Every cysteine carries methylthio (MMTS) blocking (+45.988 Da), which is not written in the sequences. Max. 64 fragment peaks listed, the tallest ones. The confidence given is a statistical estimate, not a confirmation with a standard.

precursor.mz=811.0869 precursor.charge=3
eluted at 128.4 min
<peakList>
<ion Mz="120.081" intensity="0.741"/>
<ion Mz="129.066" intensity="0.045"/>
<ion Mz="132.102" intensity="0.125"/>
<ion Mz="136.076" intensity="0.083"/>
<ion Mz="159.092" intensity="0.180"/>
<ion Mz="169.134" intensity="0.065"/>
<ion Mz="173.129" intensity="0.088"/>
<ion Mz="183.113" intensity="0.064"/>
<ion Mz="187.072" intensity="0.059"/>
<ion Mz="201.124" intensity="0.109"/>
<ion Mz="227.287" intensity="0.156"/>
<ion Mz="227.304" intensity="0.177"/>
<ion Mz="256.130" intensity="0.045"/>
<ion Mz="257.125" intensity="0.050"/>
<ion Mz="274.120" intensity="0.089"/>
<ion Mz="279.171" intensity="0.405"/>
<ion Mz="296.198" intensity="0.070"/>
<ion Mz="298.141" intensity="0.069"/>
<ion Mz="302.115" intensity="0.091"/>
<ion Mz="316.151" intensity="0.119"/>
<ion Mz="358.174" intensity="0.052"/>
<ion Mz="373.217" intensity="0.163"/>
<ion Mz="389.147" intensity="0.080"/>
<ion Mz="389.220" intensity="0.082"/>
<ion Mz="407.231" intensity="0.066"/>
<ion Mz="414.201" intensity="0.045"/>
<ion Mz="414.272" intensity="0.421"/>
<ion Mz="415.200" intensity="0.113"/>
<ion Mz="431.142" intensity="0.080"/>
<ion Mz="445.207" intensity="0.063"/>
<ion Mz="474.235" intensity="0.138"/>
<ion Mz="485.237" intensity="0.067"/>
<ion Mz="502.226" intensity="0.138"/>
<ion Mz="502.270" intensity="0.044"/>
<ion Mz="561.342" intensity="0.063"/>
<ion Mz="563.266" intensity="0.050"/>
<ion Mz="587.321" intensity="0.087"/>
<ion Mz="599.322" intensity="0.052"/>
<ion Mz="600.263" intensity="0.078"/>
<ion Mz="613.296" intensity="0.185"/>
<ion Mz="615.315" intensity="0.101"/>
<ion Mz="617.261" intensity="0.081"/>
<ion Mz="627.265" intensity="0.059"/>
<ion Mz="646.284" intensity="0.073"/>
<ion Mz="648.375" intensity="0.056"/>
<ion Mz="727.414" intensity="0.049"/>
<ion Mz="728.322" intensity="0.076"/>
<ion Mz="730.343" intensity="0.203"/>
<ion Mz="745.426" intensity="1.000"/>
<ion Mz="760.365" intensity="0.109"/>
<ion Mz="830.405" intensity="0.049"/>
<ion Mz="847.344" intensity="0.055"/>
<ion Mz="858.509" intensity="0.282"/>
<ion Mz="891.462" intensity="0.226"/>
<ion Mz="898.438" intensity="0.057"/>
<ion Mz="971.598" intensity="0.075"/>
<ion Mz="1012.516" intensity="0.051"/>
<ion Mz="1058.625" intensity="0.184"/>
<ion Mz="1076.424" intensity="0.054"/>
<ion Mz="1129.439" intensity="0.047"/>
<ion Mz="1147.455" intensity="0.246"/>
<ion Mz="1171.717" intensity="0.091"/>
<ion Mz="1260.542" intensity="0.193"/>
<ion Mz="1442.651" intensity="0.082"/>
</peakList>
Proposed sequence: EDGEPVGYNDALISILPSFPGIK, probability 0.95
PTMs: none; Theoretical neutral mass: 2430.2319 Da; Error: +2.9 ppm; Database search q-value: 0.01; Measured neutral mass: 2430.239 Da; Order not shown by the fragments: E1-E4, P5-V6, G7-Y8, N9-D10, P20-K23
Peak labels: {"120.081": "F immonium", "136.076": "Y immonium", "173.129": "IS-28 internal", "183.113": "IS-18 internal", "187.072": "GE internal", "201.124": "IS internal", "373.217": "y(7)^2+", "414.201": "NDAL internal", "414.272": "y(4)", "431.142": "b(4)", "561.342": "y(5)", "599.322": "PSFPGI internal", "627.265": "b(6)", "646.284": "PVGYND internal", "648.375": "y(6)", "727.414": "y(7)-18", "745.426": "y(7)", "847.344": "b(8)", "858.509": "y(8)", "971.598": "y(9)", "1058.625": "y(10)", "1076.424": "b(10)", "1129.439": "b(11)-18", "1147.455": "b(11)", "1171.717": "y(11)", "1260.542": "b(12)", "1442.651": "b(14)-18"}

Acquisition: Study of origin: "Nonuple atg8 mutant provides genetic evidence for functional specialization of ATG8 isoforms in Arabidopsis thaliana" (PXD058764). Organism: Arabidopsis thaliana. The sample: strain: Col-0; material: seedlings, 7-day-old; extract: streptavidin pull-down of biotinylated proteins, on-bead trypsin digest. For digestion, trypsin was used. The measurements used Orbitrap Exploris 480 as the mass spectrometer and HCD for fragmentation.